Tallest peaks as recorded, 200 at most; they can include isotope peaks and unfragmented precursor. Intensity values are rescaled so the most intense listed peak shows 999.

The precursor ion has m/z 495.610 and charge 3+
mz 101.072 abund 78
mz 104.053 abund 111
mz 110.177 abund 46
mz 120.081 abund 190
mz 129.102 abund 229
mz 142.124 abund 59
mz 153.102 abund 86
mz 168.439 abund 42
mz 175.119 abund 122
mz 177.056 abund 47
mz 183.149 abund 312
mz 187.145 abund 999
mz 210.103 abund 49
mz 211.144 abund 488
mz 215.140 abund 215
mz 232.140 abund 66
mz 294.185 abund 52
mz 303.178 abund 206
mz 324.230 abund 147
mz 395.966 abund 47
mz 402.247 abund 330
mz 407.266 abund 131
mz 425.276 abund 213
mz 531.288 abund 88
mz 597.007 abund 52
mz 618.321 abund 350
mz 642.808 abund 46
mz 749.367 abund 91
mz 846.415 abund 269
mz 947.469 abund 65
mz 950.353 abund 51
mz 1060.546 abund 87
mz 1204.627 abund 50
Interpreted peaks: 175.119 y1 +R, 232.140 y2 +G, 303.178 y3 +A, 402.247 y4 +V, 531.288 y5 +E, 618.321 y6 +S, 749.367 y7 +M, 846.415 y8 +P, 947.469 y9 +T, 1060.546 y10 +L, 215.140 b2 +TL, 425.276 b4 +PL, 294.185 b3-H2O, 407.266 b4-H2O, 187.145 a2, 183.149 LP-CO internal, 211.144 LP internal, 324.230 LPL internal, 104.053 imm. M
Leading candidate: TLPLLTPMSEVAGR, firm, 99%
Formula: C65H113N17O20S
Intensity explained: 80%
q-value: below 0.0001
Protein's organism: Bacillus subtilis
Precursor neutral mass: 1483.808 Da
Stretches of unproven order: T1-L2, P3-L4

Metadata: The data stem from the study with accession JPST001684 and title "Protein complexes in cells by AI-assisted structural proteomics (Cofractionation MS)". Organism: Bacillus subtilis subsp. subtilis str. 168. Conditions of this sample: strain: 168. The proteins had been digested by trypsin. Instrument of acquisition: Q Exactive.